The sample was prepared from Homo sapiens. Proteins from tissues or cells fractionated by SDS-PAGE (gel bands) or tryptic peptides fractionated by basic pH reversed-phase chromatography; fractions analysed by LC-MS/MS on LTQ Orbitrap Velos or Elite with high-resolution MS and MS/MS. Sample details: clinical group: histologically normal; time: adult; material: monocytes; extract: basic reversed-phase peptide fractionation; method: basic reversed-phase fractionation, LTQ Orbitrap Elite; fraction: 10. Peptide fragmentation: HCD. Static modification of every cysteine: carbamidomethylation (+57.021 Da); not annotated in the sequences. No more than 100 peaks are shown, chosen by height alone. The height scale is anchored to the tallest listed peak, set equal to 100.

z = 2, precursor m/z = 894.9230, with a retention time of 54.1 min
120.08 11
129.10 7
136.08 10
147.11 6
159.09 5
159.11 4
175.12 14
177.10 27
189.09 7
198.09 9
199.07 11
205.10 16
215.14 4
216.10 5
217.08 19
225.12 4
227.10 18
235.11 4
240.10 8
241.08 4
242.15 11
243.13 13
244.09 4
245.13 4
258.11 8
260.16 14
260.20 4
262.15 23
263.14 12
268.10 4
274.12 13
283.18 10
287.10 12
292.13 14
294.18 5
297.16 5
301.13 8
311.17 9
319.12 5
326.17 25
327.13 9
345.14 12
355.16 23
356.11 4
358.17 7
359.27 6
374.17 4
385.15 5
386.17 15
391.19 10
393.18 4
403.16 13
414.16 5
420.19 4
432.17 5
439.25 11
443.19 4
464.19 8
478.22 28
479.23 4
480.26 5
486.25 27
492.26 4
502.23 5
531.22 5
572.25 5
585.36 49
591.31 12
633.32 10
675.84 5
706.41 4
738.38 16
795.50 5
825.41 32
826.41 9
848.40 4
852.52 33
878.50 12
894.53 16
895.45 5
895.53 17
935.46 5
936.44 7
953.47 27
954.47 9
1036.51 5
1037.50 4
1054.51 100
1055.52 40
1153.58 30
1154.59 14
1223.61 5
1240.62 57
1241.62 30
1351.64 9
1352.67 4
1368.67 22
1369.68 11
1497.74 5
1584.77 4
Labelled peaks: 175.12: y1 +R | 262.15: y2 +S | 391.19: y3 +E | 478.22: y4 +S | 591.31: y5 +L | 738.38: y6 +F | 825.41: y7 +S | 953.47: y8 +Q | 1054.51: y9 +T | 1153.58: y10 +V | 1240.62: y11 +S | 1368.67: y12 +Q | 205.10: b2 +GF | 292.13: b3 +S | 245.13: y2-NH3 | 374.17: y3-NH3 | 935.46: y8-H2O | 936.44: y8-NH3 | 1036.51: y9-H2O | 1351.64: y12-NH3 | 675.84: y12-H2O^2 | 274.12: b3-H2O | 403.16: b4-H2O | 531.22: b5-H2O | 177.10: a2 | 189.09: SE-CO internal | 198.09: QS-H2O internal | 199.07: SE-H2O internal | 216.10: QS internal | 217.08: SE internal | 235.11: FS internal | 240.10: EQ-H2O internal | 258.11: EQ internal | 327.13: SEQ-H2O internal | 345.14: SEQ internal | 432.17: SEQS internal | 120.08: imm. F | 479.23: y4 13C | 826.41: y7 13C | 954.47: y8 13C | 1055.52: y9 13C | 1154.59: y10 13C | 1241.62: y11 13C | 1369.68: y12 13C
Call: GFSEQSVTQSFLSESR
Reliability: confident
Competing matches: n/a
Modifications: none; Formula: C76H117N21O29; Calculated mass: 1787.8326 Da; Organism: Homo sapiens; Order taken from the database: G1-F2